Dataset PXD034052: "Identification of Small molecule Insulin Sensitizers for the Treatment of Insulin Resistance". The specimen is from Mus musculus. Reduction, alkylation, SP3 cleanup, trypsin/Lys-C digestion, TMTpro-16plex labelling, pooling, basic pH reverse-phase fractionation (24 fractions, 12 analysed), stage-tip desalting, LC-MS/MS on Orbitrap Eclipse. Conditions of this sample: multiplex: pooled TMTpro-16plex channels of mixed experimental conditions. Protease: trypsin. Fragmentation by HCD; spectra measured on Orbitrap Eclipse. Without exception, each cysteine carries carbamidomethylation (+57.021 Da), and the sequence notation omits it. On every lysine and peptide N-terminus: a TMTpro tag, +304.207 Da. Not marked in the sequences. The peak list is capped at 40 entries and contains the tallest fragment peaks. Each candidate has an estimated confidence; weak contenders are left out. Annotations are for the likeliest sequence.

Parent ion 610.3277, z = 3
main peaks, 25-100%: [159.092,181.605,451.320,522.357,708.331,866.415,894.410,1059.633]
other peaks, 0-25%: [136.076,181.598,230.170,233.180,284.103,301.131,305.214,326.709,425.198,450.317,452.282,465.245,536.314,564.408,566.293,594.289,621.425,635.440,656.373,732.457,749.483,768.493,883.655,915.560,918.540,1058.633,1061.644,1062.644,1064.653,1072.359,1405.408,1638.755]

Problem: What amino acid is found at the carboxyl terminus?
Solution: K (lysine).

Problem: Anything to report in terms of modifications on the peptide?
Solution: None.

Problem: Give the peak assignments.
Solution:
y1 +K	451.32
y2 +A	522.36
y3 +L	635.44
y4 +N	749.48
b1 +C	465.25
b2 +E	594.29
b3 +N	708.33
b4 +W	894.41
y4-NH3	732.46
y5-NH3	918.54
a2	566.29
a4	866.42
int NW	301.13
Imm-W	159.09
cleaved tag	305.21

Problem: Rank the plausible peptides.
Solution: CENWWNLAK
Probability correct: 99%

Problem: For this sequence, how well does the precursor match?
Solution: Computed m/z 610.3268, giving +1.4 ppm error.

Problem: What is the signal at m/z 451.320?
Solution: The peak at m/z 451.320 comes from y1, that is, the last residue (K), charge 1+.

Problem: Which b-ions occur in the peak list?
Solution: b1, b2, b3 and b4.